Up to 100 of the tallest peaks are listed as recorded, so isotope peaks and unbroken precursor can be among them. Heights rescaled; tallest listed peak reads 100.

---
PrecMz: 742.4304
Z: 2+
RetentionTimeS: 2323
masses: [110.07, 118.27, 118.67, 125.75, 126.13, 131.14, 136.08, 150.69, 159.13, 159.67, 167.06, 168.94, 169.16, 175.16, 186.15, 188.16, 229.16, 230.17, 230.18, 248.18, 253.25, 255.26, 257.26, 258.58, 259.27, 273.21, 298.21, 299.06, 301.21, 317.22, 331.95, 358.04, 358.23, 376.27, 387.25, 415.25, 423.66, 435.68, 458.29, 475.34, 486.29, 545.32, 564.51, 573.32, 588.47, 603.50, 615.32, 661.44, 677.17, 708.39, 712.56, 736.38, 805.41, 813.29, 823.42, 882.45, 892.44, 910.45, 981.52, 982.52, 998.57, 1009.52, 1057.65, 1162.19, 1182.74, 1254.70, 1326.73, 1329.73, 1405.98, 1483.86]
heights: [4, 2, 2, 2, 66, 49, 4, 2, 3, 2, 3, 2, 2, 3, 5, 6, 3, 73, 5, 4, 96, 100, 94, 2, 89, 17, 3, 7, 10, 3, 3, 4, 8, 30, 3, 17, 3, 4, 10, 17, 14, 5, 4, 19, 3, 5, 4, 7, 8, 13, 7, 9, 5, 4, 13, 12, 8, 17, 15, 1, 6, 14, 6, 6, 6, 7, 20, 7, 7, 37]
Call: [TMT6plex]-AGGASYSSVVK[TMT6plex]
ID confidence: 0.99
Mods: a TMT 6/10/11-plex tag on the N-terminus and a TMT 6/10/11-plex tag on K11
Elemental formula: C60[13C]8H112N14[15N]2O20
Theoretical neutral mass: 1482.8448 Da
Bond coverage: 10 of 10
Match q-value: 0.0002
Protein: Uncharacterized protein (KIW84_020303, A0A9D5B3X0)
Measured neutral mass: 1482.846 Da
Order taken from the database: none
Fragment ions:
376.27: y1
475.34: y2
661.44: y4
998.57: y7
301.21: b1
358.23: b2
415.25: b3
486.29: b4
573.32: b5
736.38: b6
823.42: b7
910.45: b8
1009.52: b9
805.41: b7-H2O
892.44: b8-H2O
273.21: a1
387.25: a3
458.29: a4
545.32: a5
708.39: a6
882.45: a8
981.52: a9
1483.86: precursor
136.08: imm(Y)
230.17: intact tag
126.13: reporter ion
131.14: reporter ion
982.52: a9 isotope

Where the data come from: Sampled organism(s): Lathyrus oleraceus subsp. oleraceus. Sample conditions: material: seed protein isolate. The peptides result from digestion with trypsin. MS/MS acquired on Q Exactive.